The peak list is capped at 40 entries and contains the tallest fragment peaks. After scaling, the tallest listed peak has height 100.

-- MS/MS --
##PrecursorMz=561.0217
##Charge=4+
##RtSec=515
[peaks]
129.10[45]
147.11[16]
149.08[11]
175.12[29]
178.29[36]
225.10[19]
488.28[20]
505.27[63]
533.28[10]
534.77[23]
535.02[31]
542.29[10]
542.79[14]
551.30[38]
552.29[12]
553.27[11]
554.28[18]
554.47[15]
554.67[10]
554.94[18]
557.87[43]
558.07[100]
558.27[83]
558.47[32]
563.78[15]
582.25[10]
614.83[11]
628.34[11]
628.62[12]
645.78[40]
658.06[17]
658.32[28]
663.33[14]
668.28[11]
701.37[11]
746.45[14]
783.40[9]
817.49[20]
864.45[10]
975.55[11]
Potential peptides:
1. SHLDEEEEQQKQKDLQEK - toss-up, 60%
Neutral mass: 2240.058 Da
Peak identities: 129.10 is y1-H2O, 147.11 is y1, 225.10 is b2, 582.25 is b5, 628.34 is y10-NH3 2+, 701.37 is y11 2+

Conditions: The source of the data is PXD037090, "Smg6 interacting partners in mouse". Biological source: Mus musculus. Sample conditions: material: chromatoid body from testis; genotype: Smg6 germ-cell conditional knockout (Ngn3-Cre); extract: DDX4 immunoprecipitation (chromatoid body isolation). Peptides were generated by digestion with trypsin. MS instrument: LTQ Orbitrap Elite | fragmentation: HCD.